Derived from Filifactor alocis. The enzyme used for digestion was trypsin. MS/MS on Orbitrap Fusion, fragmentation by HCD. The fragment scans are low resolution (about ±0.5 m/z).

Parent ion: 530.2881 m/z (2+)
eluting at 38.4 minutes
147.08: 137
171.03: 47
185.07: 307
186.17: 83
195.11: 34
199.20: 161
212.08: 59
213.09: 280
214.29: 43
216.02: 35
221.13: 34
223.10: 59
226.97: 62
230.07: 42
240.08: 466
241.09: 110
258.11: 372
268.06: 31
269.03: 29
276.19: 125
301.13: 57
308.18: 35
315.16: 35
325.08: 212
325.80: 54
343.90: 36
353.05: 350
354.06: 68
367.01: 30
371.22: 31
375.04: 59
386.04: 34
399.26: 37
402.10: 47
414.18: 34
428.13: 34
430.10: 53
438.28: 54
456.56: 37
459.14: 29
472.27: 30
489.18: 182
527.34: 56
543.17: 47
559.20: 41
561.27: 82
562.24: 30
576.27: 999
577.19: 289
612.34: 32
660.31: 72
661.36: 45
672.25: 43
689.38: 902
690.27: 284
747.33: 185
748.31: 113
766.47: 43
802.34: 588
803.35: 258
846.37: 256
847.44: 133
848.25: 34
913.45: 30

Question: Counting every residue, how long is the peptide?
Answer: It contains 9 residues.

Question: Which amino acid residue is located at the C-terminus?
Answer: Lysine, K.

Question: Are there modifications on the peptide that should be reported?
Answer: The answer is no.

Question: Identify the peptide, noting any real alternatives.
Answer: EQIISNVEK
Probability correct: 0.99

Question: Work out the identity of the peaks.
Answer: 147.08 y1; 230.07 a2; 240.08 b2-H2O; 258.11 b2; 276.19 y2; 371.22 b3; 472.27 y4-NH3; 489.18 y4; 559.20 y5-NH3; 576.27 y5; 577.19 y5 isotope; 689.38 y6; 690.27 y6 isotope; 766.47 b7-H2O; 802.34 y7; 803.35 y7 isotope

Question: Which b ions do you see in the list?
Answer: b2 and b3.

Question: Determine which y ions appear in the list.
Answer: y1, y2, y4, y5, y6 and y7.